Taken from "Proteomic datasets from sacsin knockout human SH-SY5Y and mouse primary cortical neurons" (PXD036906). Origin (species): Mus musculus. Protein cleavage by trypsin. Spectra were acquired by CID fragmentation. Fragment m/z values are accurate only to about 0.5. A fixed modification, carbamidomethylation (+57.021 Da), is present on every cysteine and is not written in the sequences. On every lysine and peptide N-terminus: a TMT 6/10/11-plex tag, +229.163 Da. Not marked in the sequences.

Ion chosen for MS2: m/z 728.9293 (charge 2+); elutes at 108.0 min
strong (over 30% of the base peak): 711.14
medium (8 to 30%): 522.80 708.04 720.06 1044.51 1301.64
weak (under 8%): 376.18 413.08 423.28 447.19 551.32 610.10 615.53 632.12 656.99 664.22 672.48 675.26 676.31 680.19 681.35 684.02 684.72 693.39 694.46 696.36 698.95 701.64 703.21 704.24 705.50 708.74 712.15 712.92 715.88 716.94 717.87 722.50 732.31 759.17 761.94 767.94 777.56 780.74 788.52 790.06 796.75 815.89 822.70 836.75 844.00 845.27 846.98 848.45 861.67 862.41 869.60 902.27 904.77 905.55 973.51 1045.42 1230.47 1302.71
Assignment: ILYLIQAWAH
Reliability: high
Runners-up: nothing close
Modifications: only the fixed ones; Precursor mass error: -0.0 ppm; Source protein: Hepatocyte growth factor-regulated tyrosine kinase substrate (Hgs, Q99LI8); Protein's organism: Mus musculus; Neutral mass: 1455.844 Da; Cleavage: one end was not made by the enzyme; Stretches of unproven order: I1-L4, I5-Q6, W8-A9
Assignments:
  413.08 y3
  720.06 parent-H2O 2+
  732.31 b4
  973.51 b6
  1044.51 b7
  1045.42 b7 13C
  1301.64 b9
  1302.71 b9 13C